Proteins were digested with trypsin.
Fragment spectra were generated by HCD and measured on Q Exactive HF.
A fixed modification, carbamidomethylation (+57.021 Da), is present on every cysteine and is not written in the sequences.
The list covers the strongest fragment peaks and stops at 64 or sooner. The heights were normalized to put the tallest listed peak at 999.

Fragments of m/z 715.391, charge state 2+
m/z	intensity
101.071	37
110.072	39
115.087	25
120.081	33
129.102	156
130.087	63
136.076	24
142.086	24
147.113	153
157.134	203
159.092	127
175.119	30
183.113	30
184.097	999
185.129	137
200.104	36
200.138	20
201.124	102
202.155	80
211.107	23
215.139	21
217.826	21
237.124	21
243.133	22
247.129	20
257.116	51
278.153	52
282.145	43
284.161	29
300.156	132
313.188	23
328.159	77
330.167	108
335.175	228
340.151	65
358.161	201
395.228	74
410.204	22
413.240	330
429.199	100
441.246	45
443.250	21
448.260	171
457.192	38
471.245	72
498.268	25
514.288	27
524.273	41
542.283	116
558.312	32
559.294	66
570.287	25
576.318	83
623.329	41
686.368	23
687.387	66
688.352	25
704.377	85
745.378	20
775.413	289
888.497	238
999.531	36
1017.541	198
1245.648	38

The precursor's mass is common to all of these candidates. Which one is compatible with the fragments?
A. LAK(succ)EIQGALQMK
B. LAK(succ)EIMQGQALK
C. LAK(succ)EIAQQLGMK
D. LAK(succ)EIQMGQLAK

C, i.e. LAK(succ)EIAQQLGMK. Count of matched b and y ions: 10 for A, 9 for B, 14 for C and 9 for D.

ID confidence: 0.99
Peak labels:
mz,ion
101.071,immonium Q
129.102,y1-H2O
130.087,y1-NH3
147.113,y1
157.134,a2
185.129,b2
200.104,internal AQ
215.139,internal EI-CO
243.133,internal EI
278.153,y2
300.156,internal AK(succ)
313.188,internal IAQ
330.167,internal K(succ)E-CO
335.175,y3
340.151,internal K(succ)E-H2O
358.161,internal K(succ)E
395.228,b3-H2O
413.240,b3
429.199,internal AK(succ)E
441.246,internal IAQQ
448.260,y4
471.245,internal K(succ)EI
514.288,a4
524.273,b4-H2O
542.283,b4
559.294,y5-NH3
576.318,y5
623.329,y10++
704.377,y6
775.413,y7
888.497,y8
999.531,y9-H2O
1017.541,y9
1245.648,y10